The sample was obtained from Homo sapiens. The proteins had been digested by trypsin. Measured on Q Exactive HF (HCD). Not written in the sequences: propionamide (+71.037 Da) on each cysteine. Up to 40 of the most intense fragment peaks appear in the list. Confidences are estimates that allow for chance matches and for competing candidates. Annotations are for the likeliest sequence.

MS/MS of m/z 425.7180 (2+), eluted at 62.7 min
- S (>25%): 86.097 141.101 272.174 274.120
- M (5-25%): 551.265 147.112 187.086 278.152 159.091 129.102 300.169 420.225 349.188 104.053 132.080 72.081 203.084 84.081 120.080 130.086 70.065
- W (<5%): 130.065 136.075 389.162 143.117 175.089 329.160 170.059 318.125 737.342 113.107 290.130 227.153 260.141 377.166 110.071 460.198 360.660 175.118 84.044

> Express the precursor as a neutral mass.
849.421 Da, obtained as 2 × (m/z − 1.00728).

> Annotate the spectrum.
[(84.081, "imm(K-NH3)"), (86.097, "imm(L/I)"), (104.053, "imm(M)"), (129.102, "y1-H2O"), (130.086, "y1-NH3"), (147.112, "y1"), (159.091, "imm(W)"), (175.089, "int. MA-CO"), (203.084, "int. MA"), (260.141, "y2-H2O"), (272.174, "a2"), (274.120, "int. MAA"), (278.152, "y2"), (290.130, "int. WM-CO"), (300.169, "b2"), (318.125, "int. WM"), (349.188, "y3"), (360.660, "y6-NH3^2"), (389.162, "int. WMA"), (420.225, "y4"), (460.198, "int. WMAA"), (551.265, "y5"), (737.342, "y6")]

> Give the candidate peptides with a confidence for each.
LWMAAMK
Chance of being right: 99%
Next best: none found